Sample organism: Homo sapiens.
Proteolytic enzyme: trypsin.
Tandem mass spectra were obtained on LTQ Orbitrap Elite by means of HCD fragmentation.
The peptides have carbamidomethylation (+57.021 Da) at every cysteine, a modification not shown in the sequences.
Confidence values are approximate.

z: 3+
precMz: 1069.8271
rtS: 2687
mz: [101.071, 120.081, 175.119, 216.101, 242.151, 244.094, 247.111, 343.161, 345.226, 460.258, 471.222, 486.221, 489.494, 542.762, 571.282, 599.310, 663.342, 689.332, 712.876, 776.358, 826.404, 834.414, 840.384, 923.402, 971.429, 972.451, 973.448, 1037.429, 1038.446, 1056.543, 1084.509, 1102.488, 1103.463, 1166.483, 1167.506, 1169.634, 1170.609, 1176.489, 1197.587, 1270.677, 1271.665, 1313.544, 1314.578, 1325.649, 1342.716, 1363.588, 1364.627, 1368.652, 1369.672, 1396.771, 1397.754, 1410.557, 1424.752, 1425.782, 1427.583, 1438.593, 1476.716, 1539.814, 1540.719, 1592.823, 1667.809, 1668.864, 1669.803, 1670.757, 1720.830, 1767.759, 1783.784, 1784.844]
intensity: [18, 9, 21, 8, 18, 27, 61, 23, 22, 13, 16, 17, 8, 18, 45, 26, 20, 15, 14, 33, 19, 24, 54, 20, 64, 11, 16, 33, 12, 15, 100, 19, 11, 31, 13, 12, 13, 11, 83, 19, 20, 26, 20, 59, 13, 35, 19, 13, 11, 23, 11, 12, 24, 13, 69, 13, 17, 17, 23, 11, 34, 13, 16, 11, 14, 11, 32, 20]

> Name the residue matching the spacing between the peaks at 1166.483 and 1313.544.
The difference is 147.061, which corresponds to phenylalanine (F), residue mass 147.068.

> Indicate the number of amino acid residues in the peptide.
Residue count: 28.

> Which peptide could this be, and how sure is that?
#1 DGRIEPGDMLLQVNEINFENM[Oxidation]SNDDAVR	high

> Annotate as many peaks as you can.
immonium Q at 101.07 | immonium F at 120.08 | y1 at 175.12 | int(NE-CO) at 216.10 | int(LQ) at 242.15 | int(NE) at 244.09 | int(VNE) at 343.16 | y3 at 345.23 | y4 at 460.26 | int(QVNE) at 471.22 | b9 2+ at 486.22 | b10 2+ at 542.76 | b5 at 571.28 | b11 2+ at 599.31 | b12 2+ at 663.34 | y6 at 689.33 | b13 2+ at 712.88 | y7 at 776.36 | b15 2+ at 834.41 | b8 at 840.38 | y8 at 923.40 | b9 at 971.43 | y9 at 1037.43 | b10 at 1084.51 | y10-CH4SO at 1102.49 | y10 at 1166.48 | b11 at 1197.59 | y11 at 1313.54 | b12 at 1325.65 | y12-CH4SO at 1363.59 | y12-NH3 at 1410.56 | b13 at 1424.75 | y12 at 1427.58 | b15 at 1667.81 | y15 at 1783.78

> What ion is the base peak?
The ion b10 gives the peak at m/z 1084.509; it corresponds to the first 10 residues (DGRIEPGDML), charge 1+.

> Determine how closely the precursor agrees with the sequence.
Computed m/z 1069.8276, giving -0.4 ppm error.

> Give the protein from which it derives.
Segment polarity protein dishevelled homolog DVL-3 (DVL3, Q92997), residues 290 to 317.

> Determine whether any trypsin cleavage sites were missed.
Count: 1. Location: after R3.